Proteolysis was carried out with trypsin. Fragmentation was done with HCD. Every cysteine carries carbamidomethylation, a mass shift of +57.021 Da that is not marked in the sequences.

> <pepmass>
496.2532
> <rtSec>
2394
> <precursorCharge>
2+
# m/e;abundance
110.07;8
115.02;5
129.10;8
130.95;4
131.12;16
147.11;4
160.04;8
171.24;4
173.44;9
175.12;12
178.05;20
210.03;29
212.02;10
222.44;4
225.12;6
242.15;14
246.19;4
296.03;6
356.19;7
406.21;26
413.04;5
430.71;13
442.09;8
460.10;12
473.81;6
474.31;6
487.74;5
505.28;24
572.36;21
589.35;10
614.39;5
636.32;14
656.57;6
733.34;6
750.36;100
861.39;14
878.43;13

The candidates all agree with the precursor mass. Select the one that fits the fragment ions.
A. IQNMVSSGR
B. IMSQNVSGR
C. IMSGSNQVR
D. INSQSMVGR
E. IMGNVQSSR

The answer is A, IQNMVSSGR. Matches (b and y ions) = 8 for A, 2 for B, 2 for C, 2 for D and 2 for E.

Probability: 99%
Matched peaks:
y1 +R: 175.12
y4 +SSG: 406.21
y5 +V: 505.28
y6 +M: 636.32
y7 +N: 750.36
y8 +Q: 878.43
b2 +IQ: 242.15
b3 +N: 356.19
y7-NH3: 733.34
y8-NH3: 861.39
y8-H2O^2+: 430.71
b2-NH3: 225.12
p-NH3^2+: 487.74